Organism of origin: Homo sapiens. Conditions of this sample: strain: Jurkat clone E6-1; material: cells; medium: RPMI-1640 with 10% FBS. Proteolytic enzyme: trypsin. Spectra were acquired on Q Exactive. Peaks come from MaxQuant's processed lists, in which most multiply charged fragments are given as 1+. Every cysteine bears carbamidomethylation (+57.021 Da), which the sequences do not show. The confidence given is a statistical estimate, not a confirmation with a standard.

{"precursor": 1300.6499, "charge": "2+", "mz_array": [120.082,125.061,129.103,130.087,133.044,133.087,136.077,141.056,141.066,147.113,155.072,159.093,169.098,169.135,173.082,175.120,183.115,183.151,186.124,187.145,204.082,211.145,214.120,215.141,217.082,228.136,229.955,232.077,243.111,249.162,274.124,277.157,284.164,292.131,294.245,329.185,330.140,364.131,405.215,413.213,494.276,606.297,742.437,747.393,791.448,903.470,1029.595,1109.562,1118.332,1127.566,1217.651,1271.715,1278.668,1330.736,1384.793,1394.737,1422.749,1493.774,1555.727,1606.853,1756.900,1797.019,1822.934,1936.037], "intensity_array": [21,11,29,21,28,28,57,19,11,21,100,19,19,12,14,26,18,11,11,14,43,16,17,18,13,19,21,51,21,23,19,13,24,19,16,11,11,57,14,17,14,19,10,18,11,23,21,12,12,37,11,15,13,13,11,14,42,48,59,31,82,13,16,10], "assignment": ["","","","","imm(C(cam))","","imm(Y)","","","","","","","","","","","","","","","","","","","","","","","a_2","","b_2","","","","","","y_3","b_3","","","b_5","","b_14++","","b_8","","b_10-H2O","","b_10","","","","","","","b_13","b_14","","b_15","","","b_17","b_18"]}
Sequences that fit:
  LYQNSPLSSHPVVALSELSTLCAN	probable, 90%
Chemical formula: C113H182N30O38S
Calculated mass: 2599.2952 Da
Error: -3.8 ppm
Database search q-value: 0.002
Source protein: Charged multivesicular body protein 7 (CHMP7, Q8WUX9)
Residues: 166-189
Organism: Homo sapiens
Observed mass: 2599.285 Da
Residues the ladder does not order: L1-Y2, N4-S5, P6-S8, S9-H10, P11-V13, S16-E17, S19-L21, C22-N24